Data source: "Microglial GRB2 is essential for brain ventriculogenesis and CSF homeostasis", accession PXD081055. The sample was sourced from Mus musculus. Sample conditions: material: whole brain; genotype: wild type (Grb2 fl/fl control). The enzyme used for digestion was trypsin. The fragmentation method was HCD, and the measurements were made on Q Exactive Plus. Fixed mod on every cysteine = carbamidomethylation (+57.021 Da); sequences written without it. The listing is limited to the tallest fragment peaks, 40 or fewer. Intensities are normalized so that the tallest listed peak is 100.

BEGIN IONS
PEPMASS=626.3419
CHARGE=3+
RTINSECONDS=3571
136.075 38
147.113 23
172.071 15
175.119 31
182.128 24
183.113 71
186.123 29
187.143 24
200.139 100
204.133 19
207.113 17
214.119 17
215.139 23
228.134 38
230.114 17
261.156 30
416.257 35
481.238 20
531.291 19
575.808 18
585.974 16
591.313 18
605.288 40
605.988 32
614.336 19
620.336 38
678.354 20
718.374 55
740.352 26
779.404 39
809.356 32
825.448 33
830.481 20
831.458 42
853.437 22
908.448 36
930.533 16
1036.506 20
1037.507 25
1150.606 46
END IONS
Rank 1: unknown